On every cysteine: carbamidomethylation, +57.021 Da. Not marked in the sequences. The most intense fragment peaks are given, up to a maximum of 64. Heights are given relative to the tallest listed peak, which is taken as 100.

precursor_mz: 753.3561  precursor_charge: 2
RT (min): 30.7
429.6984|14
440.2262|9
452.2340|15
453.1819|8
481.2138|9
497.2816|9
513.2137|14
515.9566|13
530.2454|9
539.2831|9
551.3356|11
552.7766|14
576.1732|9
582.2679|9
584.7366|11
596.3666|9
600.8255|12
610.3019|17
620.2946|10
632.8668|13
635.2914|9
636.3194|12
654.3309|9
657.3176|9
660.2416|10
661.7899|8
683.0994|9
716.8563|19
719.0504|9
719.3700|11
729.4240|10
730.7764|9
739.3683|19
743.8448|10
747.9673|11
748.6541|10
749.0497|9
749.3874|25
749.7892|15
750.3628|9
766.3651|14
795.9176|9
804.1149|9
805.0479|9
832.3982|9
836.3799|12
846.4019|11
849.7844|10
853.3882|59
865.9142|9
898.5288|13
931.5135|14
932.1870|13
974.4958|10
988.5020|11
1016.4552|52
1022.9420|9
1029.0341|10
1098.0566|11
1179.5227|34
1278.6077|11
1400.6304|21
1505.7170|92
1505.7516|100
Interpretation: INVYYNEASGGRY [90%]
Mods: none; Chemical formula: C67H96N18O22; Monoisotopic mass: 1504.6947 Da; Backbone bonds with an ion: 5 of 12; Observed mass: 1504.698 Da; Termini: one end was not made by the enzyme
Annotated peaks:
* 452.23 = y4
* 610.30 = y6
* 853.39 = y8
* 1016.46 = y9
* 1179.52 = y10
* 1505.72 = prec

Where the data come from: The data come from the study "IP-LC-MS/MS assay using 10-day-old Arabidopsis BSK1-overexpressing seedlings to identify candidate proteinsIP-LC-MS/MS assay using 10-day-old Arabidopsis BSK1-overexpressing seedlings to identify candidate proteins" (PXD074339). The sample was prepared from Arabidopsis thaliana. Recorded for this sample: material: seedlings; time: 10 days; extract: anti-GFP immunoprecipitation. Protease: trypsin. Acquisition: CID on timsTOF Pro.